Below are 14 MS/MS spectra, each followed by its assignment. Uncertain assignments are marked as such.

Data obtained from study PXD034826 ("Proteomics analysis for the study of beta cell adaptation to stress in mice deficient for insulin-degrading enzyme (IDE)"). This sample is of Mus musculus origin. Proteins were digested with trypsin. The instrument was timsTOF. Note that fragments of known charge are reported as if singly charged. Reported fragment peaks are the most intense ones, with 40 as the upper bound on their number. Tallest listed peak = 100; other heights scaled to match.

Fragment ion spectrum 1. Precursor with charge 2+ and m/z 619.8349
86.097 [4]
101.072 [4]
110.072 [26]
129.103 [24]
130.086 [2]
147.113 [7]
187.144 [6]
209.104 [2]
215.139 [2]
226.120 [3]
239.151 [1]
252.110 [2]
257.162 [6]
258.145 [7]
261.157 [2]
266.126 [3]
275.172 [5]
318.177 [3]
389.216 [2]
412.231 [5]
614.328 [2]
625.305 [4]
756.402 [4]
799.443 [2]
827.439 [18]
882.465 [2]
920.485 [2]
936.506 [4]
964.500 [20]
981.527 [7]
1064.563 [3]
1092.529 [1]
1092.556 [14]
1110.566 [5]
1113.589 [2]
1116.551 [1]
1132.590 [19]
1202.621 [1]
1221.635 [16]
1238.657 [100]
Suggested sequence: RAQSELAAHQK
Confidence: good
Labelled peaks:
| m/z | ion |
|---|---|
| 147.113 | y1 |
| 275.172 | y2 |
| 412.231 | y3 |
| 756.402 | b7 |
| 827.439 | b8 |
| 964.500 | b9 |
| 1092.556 | b10 |
| 129.103 | y1-H2O |
| 130.086 | y1-NH3 |
| 257.162 | y2-H2O |
| 258.145 | y2-NH3 |
| 799.443 | a8 |
| 936.506 | a9 |
| 1064.563 | a10 |
| 1238.657 | p |
| 86.097 | immonium L/I |
| 101.072 | immonium Q |
| 110.072 | immonium H |

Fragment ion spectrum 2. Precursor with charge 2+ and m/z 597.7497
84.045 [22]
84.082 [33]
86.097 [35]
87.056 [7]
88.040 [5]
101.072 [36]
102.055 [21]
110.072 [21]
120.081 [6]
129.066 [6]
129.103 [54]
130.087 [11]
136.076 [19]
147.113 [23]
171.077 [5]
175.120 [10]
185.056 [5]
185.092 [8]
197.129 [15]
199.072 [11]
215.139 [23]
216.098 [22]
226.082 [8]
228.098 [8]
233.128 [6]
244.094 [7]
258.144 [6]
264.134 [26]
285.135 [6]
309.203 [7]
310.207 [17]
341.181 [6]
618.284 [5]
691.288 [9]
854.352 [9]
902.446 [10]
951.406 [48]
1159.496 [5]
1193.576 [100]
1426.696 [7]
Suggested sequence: NEPYENDGEK
Confidence: good
Labelled peaks:
| m/z | ion |
|---|---|
| 147.113 | y1 |
| 691.288 | y6 |
| 854.352 | y7 |
| 951.406 | y8 |
| 244.094 | b2 |
| 129.103 | y1-H2O |
| 130.087 | y1-NH3 |
| 258.144 | y2-H2O |
| 226.082 | b2-H2O |
| 87.056 | a1 |
| 216.098 | a2 |
| 84.045 | immonium E-H2O |
| 84.082 | immonium K-NH3 |
| 88.040 | immonium D |
| 102.055 | immonium E |
| 136.076 | immonium Y |

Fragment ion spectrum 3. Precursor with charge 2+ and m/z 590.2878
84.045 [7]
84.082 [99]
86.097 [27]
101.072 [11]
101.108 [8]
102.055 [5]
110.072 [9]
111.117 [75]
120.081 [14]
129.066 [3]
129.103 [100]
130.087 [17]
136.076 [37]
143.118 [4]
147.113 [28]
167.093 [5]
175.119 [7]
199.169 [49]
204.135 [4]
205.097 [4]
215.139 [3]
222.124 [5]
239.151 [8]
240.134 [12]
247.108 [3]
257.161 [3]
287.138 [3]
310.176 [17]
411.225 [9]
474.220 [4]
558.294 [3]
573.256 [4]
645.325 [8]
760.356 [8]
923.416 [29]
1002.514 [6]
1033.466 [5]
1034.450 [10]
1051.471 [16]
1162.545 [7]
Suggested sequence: KQYDSFTYK
Confidence: firm
Labelled peaks:
| m/z | ion |
|---|---|
| 147.113 | y1 |
| 310.176 | y2 |
| 411.225 | y3 |
| 558.294 | y4 |
| 645.325 | y5 |
| 760.356 | y6 |
| 923.416 | y7 |
| 1051.471 | y8 |
| 257.161 | b2 |
| 1033.466 | b8 |
| 129.103 | y1-H2O |
| 130.087 | y1-NH3 |
| 1034.450 | y8-NH3 |
| 239.151 | b2-H2O |
| 240.134 | b2-NH3 |
| 101.108 | a1 |
| 84.045 | immonium Q-NH3 |
| 84.082 | immonium K-NH3 |
| 101.072 | immonium Q |
| 120.081 | immonium F |
| 136.076 | immonium Y |

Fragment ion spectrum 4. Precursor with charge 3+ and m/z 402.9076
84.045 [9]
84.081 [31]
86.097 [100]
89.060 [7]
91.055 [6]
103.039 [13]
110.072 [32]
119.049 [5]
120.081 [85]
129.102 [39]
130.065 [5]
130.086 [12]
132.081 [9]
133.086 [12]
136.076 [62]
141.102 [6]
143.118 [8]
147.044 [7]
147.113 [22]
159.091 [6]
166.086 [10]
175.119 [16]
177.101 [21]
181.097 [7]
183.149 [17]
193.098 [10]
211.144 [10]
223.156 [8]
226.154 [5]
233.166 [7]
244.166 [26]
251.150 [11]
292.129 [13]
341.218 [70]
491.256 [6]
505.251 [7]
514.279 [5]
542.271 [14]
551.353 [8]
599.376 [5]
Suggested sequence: YQIHIPLPPK selected as M+1
Confidence: good
Labelled peaks:
| m/z | ion |
|---|---|
| 147.113 | y1 |
| 244.166 | y2 |
| 341.218 | y3 |
| 551.353 | y5 |
| 292.129 | b2 |
| 542.271 | b4 |
| 129.102 | y1-H2O |
| 130.086 | y1-NH3 |
| 226.154 | y2-H2O |
| 514.279 | a4 |
| 183.149 | int IP-CO |
| 211.144 | int IP |
| 223.156 | int IH-CO |
| 251.150 | int IH |
| 84.045 | immonium Q-NH3 |
| 84.081 | immonium K-NH3 |
| 86.097 | immonium L/I |
| 110.072 | immonium H |
| 136.076 | immonium Y |

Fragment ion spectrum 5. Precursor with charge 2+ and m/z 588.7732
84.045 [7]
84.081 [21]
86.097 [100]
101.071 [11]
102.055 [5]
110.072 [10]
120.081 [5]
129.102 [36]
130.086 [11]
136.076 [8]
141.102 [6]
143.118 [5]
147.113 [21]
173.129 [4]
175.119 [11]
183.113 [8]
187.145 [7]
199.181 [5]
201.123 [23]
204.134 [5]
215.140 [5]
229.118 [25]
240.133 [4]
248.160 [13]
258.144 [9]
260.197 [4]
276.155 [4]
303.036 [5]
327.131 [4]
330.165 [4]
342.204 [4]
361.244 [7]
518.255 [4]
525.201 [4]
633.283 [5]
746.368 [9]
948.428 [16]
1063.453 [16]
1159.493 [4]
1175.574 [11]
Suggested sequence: IDSDLDNEQK
Confidence: firm
Labelled peaks:
| m/z | ion |
|---|---|
| 147.113 | y1 |
| 518.255 | y4 |
| 633.283 | y5 |
| 746.368 | y6 |
| 948.428 | y8 |
| 1063.453 | y9 |
| 229.118 | b2 |
| 129.102 | y1-H2O |
| 130.086 | y1-NH3 |
| 258.144 | y2-NH3 |
| 201.123 | a2 |
| 84.045 | immonium E-H2O |
| 84.081 | immonium K-NH3 |
| 86.097 | immonium L/I |
| 101.071 | immonium Q |
| 102.055 | immonium E |

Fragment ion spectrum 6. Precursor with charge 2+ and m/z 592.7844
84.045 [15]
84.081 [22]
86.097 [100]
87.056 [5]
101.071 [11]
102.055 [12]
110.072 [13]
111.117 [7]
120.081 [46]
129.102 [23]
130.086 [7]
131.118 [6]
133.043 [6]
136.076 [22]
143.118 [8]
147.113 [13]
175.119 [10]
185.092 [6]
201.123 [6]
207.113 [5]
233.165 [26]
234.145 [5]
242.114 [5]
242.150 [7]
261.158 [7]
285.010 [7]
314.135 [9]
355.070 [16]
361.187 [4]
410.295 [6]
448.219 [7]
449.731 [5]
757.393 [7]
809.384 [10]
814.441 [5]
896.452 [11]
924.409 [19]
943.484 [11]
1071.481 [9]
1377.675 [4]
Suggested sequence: IFDTC(cam)NTVSK
Confidence: firm
Labelled peaks:
| m/z | ion |
|---|---|
| 147.113 | y1 |
| 234.145 | y2 |
| 809.384 | y7 |
| 924.409 | y8 |
| 1071.481 | y9 |
| 261.158 | b2 |
| 129.102 | y1-H2O |
| 130.086 | y1-NH3 |
| 233.165 | a2 |
| 201.123 | int TV |
| 84.081 | immonium K-NH3 |
| 86.097 | immonium L/I |
| 87.056 | immonium N |
| 120.081 | immonium F |
| 133.043 | immonium C(cam) |

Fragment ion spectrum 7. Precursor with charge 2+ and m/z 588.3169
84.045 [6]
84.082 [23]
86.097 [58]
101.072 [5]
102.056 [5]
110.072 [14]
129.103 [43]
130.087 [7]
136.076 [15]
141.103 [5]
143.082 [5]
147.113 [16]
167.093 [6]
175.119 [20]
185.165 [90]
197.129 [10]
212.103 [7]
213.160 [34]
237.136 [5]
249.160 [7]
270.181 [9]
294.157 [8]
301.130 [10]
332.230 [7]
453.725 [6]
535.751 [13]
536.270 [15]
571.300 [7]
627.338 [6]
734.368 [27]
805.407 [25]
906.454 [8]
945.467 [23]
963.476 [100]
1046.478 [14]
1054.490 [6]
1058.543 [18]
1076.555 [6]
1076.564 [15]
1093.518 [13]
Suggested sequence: VLGTAGSEEGKK
Confidence: firm
Labelled peaks:
| m/z | ion |
|---|---|
| 147.113 | y1 |
| 332.230 | y3 |
| 734.368 | y7 |
| 805.407 | y8 |
| 906.454 | y9 |
| 963.476 | y10 |
| 1076.555 | y11 |
| 213.160 | b2 |
| 270.181 | b3 |
| 129.103 | y1-H2O |
| 130.087 | y1-NH3 |
| 945.467 | y10-H2O |
| 1058.543 | y11-H2O |
| 185.165 | a2 |
| 84.045 | immonium E-H2O |
| 84.082 | immonium K-NH3 |
| 86.097 | immonium L/I |
| 102.056 | immonium E |

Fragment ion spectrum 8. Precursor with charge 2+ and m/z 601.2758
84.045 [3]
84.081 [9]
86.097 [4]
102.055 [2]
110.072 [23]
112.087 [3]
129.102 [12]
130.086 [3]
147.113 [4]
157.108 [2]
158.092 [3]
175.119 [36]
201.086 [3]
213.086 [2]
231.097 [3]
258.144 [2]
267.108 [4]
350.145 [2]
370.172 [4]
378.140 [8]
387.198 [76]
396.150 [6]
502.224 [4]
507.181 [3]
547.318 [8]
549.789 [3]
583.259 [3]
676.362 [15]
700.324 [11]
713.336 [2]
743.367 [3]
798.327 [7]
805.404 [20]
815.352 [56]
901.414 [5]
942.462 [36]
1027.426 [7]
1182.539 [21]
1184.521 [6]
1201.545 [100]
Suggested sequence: RLEGEDDPDR
Confidence: good
Labelled peaks:
| m/z | ion |
|---|---|
| 175.119 | y1 |
| 387.198 | y3 |
| 502.224 | y4 |
| 700.324 | b6 |
| 815.352 | b7 |
| 1027.426 | b9 |
| 157.108 | y1-H2O |
| 158.092 | y1-NH3 |
| 370.172 | y3-NH3 |
| 798.327 | b7-NH3 |
| 1201.545 | p |
| 84.045 | immonium E-H2O |
| 86.097 | immonium L/I |
| 102.055 | immonium E |
| 112.087 | immonium R-NH3 |

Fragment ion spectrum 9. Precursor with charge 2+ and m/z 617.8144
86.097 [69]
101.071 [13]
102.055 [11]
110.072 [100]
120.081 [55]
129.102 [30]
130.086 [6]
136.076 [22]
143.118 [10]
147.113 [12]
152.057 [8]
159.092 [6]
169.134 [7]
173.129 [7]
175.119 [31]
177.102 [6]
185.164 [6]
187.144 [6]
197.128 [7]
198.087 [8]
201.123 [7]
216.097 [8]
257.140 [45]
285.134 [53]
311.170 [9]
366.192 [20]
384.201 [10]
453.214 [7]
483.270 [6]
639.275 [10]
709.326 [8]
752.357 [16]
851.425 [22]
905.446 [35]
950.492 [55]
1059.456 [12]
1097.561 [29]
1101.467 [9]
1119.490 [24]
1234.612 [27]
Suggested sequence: HFVVLGEYDR
Confidence: firm
Labelled peaks:
| m/z | ion |
|---|---|
| 175.119 | y1 |
| 639.275 | y5 |
| 752.357 | y6 |
| 851.425 | y7 |
| 950.492 | y8 |
| 1097.561 | y9 |
| 285.134 | b2 |
| 384.201 | b3 |
| 483.270 | b4 |
| 366.192 | b3-H2O |
| 257.140 | a2 |
| 1234.612 | p |
| 86.097 | immonium L/I |
| 102.055 | immonium E |
| 110.072 | immonium H |
| 120.081 | immonium F |
| 136.076 | immonium Y |

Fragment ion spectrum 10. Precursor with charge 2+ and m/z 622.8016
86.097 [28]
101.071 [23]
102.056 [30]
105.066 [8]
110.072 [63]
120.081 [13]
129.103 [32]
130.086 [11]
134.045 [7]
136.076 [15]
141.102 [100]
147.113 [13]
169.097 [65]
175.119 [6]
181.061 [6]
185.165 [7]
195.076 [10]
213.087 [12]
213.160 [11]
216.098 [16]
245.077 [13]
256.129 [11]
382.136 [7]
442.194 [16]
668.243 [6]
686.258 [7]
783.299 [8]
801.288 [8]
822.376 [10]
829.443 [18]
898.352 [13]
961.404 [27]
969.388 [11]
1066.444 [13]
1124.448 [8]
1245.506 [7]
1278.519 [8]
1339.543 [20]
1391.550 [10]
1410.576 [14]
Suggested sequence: VLAPC(cam)SPSEER
Confidence: good
Labelled peaks:
| m/z | ion |
|---|---|
| 175.119 | y1 |
| 961.404 | y8 |
| 213.160 | b2 |
| 185.165 | a2 |
| 86.097 | immonium L/I |
| 102.056 | immonium E |

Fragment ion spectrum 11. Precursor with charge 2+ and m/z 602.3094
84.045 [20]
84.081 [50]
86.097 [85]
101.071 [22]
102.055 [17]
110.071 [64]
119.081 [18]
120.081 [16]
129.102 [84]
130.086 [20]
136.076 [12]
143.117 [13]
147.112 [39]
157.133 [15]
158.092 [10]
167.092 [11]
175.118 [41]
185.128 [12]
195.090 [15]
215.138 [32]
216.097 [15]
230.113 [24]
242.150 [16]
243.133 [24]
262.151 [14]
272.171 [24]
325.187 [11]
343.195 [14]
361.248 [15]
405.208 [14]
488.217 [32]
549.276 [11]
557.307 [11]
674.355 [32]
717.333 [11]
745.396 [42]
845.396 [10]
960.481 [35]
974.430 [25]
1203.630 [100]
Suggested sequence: HGPHLEVASEK
Confidence: tentative
Competing matches: LESQAGQQVSR selected as M+1 (speculative)
Labelled peaks for the first candidate:
| m/z | ion |
|---|---|
| 147.112 | y1 |
| 195.090 | b2 |
| 129.102 | y1-H2O |
| 130.086 | y1-NH3 |
| 167.092 | a2 |
| 84.045 | immonium E-H2O |
| 84.081 | immonium K-NH3 |
| 86.097 | immonium L/I |
| 102.055 | immonium E |
| 110.071 | immonium H |

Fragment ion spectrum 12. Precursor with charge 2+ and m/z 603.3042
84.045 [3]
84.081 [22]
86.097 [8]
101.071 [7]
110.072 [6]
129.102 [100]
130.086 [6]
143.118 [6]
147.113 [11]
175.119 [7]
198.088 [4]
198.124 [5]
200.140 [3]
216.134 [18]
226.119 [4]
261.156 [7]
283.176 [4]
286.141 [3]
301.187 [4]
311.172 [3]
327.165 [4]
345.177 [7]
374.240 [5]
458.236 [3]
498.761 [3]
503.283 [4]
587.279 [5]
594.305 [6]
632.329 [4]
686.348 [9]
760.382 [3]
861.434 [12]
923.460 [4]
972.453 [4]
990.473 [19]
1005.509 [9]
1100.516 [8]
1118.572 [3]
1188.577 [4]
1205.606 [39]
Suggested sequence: SKETQEELNK
Confidence: firm
Labelled peaks:
| m/z | ion |
|---|---|
| 147.113 | y1 |
| 261.156 | y2 |
| 374.240 | y3 |
| 503.283 | y4 |
| 632.329 | y5 |
| 760.382 | y6 |
| 861.434 | y7 |
| 990.473 | y8 |
| 1118.572 | y9 |
| 216.134 | b2 |
| 345.177 | b3 |
| 129.102 | y1-H2O |
| 130.086 | y1-NH3 |
| 198.124 | b2-H2O |
| 327.165 | b3-H2O |
| 594.305 | p-H2O^2 |
| 1205.606 | p |
| 84.045 | immonium E-H2O |
| 84.081 | immonium K-NH3 |
| 86.097 | immonium L/I |
| 101.071 | immonium Q |

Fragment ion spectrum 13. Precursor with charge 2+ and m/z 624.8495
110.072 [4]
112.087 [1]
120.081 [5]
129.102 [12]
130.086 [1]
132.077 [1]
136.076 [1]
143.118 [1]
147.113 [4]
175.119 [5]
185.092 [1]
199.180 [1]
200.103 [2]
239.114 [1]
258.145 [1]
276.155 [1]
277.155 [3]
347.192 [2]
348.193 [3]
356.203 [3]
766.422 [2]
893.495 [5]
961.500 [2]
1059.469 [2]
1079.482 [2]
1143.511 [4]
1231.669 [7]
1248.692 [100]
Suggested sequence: AQRPSQVHGLR
Confidence: good
Labelled peaks:
| m/z | ion |
|---|---|
| 175.119 | y1 |
| 893.495 | y8 |
| 200.103 | b2 |
| 356.203 | b3 |
| 961.500 | b9 |
| 1248.692 | p |
| 110.072 | immonium H |
| 112.087 | immonium R-NH3 |

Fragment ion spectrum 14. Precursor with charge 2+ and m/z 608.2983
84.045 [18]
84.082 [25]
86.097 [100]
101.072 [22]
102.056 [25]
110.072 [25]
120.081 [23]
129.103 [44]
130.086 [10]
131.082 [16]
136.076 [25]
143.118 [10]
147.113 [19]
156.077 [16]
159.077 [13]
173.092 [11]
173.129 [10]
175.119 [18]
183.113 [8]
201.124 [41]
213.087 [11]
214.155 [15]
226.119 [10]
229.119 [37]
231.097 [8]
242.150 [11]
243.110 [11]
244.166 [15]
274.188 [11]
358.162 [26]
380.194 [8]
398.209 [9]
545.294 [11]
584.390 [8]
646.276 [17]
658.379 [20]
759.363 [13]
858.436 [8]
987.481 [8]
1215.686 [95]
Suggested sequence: VEEVLSTNTSH
Confidence: firm
Labelled peaks:
| m/z | ion |
|---|---|
| 156.077 | y1 |
| 243.110 | y2 |
| 646.276 | y6 |
| 759.363 | y7 |
| 858.436 | y8 |
| 987.481 | y9 |
| 229.119 | b2 |
| 358.162 | b3 |
| 201.124 | a2 |
| 84.045 | immonium E-H2O |
| 86.097 | immonium L/I |
| 102.056 | immonium E |
| 110.072 | immonium H |